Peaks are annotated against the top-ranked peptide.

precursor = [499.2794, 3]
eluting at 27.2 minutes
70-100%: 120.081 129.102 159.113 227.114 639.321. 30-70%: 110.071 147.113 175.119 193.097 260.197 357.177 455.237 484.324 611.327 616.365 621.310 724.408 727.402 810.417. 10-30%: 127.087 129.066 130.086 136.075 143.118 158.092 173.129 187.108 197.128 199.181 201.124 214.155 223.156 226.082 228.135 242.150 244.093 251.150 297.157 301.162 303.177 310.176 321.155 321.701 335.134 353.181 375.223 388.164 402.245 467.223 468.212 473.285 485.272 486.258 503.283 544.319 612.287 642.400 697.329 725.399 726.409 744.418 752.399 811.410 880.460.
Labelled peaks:
* 147.113 = y1+ +K
* 260.197 = y2+ +L
* 375.223 = y3+ +D
* 503.283 = y4+ +Q
* 616.365 = y5+ +I
* 744.418 = y6+ +Q
* 301.162 = b2+ +[Carbamidomethyl]-SR
* 455.237 = b4+ +PG
* 639.321 = b6+ +PS
* 752.399 = b7+ +L
* 880.460 = b8+ +Q
* 129.102 = y1-H2O+
* 130.086 = y1-NH3+
* 485.272 = y4-H2O+
* 486.258 = y4-NH3+
* 726.409 = y6-H2O+
* 727.402 = y6-NH3+
* 621.310 = b6-H2O+
* 611.327 = a6+
* 724.408 = a7+
* 357.177 = IQD internal
ID: [Carbamidomethyl]-SRPGPSLQIQDLK, 0.70

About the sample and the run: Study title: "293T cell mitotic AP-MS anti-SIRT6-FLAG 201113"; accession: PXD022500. Sample organism: Homo sapiens. The sample: strain: HEK293T; material: cells; treatment: paclitaxel (mitotic arrest); time: mitosis; medium: DMEM with 10% fetal bovine serum; extract: anti-FLAG immunoprecipitation, in-gel digest. The protein sample was treated with trypsin for digestion. Instrument: Q Exactive HF, HCD.